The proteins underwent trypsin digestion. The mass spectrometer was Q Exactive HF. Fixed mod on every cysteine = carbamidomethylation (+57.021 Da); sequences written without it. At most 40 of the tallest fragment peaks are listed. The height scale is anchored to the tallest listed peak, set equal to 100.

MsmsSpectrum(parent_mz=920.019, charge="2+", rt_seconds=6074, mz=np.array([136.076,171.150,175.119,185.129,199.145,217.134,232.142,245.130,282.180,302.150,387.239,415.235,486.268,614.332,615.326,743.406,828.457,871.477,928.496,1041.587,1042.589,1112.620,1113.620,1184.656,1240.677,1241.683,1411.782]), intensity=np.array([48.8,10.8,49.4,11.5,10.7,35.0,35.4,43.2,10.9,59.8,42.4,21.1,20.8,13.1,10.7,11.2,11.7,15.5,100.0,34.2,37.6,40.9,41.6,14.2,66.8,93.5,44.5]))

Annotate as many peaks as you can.
  175.119 y1+
  232.142 y2+
  743.406 y7+
  871.477 y9+
  928.496 y10+
  1041.587 y11+
  1112.620 y12+
  1240.677 y14+
  185.129 b2+
  282.180 b3+
  486.268 b5+
  217.134 int(PF-CO)
  245.130 int(PF)
  302.150 int(PFG)
  415.235 int(LPFG)
  1042.589 y11+ iso1
  1113.620 y12+ iso1
  1241.683 y14+ iso1

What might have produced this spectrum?
ALPFGIGAAIGGAGNNILGR
Chance of being right: 99%
Alternative assignments: none found

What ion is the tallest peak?
That peak, m/z 928.496, is y10+: the last 10 residues (GGAGNNILGR), charge 1+.

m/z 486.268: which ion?
At m/z 486.268 the ion is b5+, which denotes the first 5 residues (ALPFG), charge 1+.